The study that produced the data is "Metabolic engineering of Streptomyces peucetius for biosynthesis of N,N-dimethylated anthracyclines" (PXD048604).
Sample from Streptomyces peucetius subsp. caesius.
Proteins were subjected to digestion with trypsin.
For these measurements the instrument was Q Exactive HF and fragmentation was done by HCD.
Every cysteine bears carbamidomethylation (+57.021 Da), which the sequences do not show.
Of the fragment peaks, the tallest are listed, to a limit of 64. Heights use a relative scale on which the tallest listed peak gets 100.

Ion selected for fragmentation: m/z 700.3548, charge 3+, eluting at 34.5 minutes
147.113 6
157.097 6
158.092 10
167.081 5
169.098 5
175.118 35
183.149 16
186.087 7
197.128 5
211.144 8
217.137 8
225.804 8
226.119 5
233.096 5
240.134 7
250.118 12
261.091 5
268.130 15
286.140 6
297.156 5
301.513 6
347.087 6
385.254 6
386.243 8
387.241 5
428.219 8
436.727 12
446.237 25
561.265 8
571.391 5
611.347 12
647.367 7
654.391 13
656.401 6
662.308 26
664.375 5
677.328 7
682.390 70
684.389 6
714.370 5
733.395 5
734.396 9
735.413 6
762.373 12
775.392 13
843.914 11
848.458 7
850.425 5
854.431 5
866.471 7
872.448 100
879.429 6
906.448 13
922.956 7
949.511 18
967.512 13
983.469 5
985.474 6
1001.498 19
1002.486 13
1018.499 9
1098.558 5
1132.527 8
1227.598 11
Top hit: KATAPAGAPTTMEPLTDEAAR
Confidence in the match: highly likely
Runners-up: -
PTMs: none
Elemental formula: C88H147N25O32S
Calculated monoisotopic mass: 2098.0365 Da
Precursor error: +2.9 ppm
Intensity explained: 53%
Bond coverage: 9 of 20
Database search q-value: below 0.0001
Neutral mass: 2098.043 Da
Assigned peaks:
872.45 → y8
175.12 → y1
662.31 → y6
446.24 → y4
1001.50 → y9
949.51 → b11-H2O
183.15 → PL-CO internal
775.39 → y7
967.51 → b11
436.73 → y8^2+
1227.60 → b13
158.09 → y1-NH3
428.22 → y4-H2O
211.14 → PL internal
561.27 → y5
1132.53 → y10
848.46 → b10-H2O
240.13 → APA internal
866.47 → b10
169.10 → AP internal
261.09 → ME internal
226.12 → PAG internal
983.47 → y9-H2O
297.16 → APAG internal
854.43 → y8-H2O
233.10 → TM internal
1098.56 → b12